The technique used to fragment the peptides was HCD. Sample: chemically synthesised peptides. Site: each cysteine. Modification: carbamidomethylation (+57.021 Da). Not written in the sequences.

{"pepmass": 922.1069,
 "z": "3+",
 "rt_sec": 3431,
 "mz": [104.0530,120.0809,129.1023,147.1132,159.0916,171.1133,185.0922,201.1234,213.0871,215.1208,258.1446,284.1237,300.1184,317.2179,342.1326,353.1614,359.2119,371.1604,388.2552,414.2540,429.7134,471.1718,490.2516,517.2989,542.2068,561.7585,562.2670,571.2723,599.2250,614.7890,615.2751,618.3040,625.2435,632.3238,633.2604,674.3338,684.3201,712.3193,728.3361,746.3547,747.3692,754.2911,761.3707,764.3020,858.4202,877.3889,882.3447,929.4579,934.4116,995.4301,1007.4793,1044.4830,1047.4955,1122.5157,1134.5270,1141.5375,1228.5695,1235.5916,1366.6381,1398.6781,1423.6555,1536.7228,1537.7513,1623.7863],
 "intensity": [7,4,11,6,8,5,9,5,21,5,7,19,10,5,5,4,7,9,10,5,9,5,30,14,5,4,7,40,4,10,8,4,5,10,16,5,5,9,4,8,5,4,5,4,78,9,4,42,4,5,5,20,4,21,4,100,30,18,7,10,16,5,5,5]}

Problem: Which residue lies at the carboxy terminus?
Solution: K = lysine.

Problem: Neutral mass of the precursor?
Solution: Using (m/z − 1.00728) × 3, the mass is 2763.299 Da.

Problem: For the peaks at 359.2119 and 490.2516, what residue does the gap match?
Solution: It works out to 131.0397, which fits methionine (M) (residue mass 131.0405).

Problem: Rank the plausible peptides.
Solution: KMVMPSWFDLMGLSPDAPEDEAGIK
Estimated confidence: 0.99

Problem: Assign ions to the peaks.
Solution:
104.0530: M immonium
120.0809: F immonium
129.1023: y(1)-18
147.1132: y(1)
159.0916: W immonium
171.1133: int. GL
185.0922: int. PS
201.1234: int. LS
213.0871: int. PD
258.1446: int. GLS
284.1237: int. PDA
300.1184: int. SPD
317.2179: y(3)
342.1326: int. PED
359.2119: b(3)
388.2552: y(4)
429.7134: y(8)^2
471.1718: int. PEDE
490.2516: b(4)
517.2989: y(5)
542.2068: int. PEDEA
561.7585: b(9)^2
562.2670: y(11)-18^2
571.2723: y(11)^2
614.7890: y(12)^2
618.3040: b(10)^2
625.2435: int. PDAPED
632.3238: y(6)
674.3338: b(6)
746.3547: int. PSWFDL
761.3707: y(7)
858.4202: y(8)
929.4579: y(9)
1007.4793: b(8)
1044.4830: y(10)
1122.5157: b(9)
1141.5375: y(11)
1228.5695: y(12)
1235.5916: b(10)
1366.6381: b(11)
1398.6781: y(14)
1423.6555: b(12)
1623.7863: b(14)

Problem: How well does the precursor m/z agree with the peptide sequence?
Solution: The theoretical m/z is 922.1059, which gives an error of +1.1 ppm.